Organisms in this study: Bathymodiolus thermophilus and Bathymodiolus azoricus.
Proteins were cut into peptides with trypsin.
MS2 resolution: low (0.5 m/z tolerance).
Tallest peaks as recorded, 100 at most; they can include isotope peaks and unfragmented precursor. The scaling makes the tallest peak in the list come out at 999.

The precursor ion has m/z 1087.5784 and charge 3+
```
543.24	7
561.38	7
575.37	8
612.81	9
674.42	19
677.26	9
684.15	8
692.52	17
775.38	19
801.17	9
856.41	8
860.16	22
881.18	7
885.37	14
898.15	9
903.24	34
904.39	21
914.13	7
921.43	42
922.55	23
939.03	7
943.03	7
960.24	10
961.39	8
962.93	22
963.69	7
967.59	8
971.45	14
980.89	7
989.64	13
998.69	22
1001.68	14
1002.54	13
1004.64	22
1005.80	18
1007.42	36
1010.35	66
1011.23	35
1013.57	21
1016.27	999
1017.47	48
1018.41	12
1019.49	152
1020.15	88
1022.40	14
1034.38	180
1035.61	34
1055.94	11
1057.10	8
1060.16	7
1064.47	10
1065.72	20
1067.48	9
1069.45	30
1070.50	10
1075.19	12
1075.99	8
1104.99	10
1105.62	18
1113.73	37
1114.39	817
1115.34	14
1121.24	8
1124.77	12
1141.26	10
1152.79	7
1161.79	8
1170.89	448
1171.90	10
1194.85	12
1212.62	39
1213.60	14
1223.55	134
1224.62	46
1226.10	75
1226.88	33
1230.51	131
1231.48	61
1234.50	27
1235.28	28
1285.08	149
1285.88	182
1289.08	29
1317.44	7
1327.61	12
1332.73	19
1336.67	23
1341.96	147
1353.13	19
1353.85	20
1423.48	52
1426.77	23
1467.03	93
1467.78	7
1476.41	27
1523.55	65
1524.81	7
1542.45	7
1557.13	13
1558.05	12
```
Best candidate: SQLSYLTQLPVPSQHGGMIPISELGAFVYK, 99%
PTMs: none | Chemical formula: C150H234N36O43S | Calculated monoisotopic mass: 3259.6951 Da | Share of listed intensity explained: 71% | Backbone bonds with an ion: 14 of 29 | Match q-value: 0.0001
Peak identities: 1013.57 -> y9, 1223.55 -> y11, 1336.67 -> y12, 1016.27 -> y19++, 1065.72 -> y20++, 1114.39 -> y21++, 1170.89 -> y22++, 1234.50 -> y23++, 1285.08 -> y24++, 1341.96 -> y25++, 1423.48 -> y26++, 921.43 -> b8, 1034.38 -> b9, 1230.51 -> b11, 962.93 -> b18++, 1019.49 -> b19++, 1289.08 -> b24++, 1426.77 -> b27++, 1476.41 -> b28++, 1212.62 -> b11-H2O, 1467.03 -> y27++ or b28-H2O++, 922.55 -> b8 isotope, 1213.60 -> b11-H2O isotope, 1224.62 -> y11 isotope, 1231.48 -> b11 isotope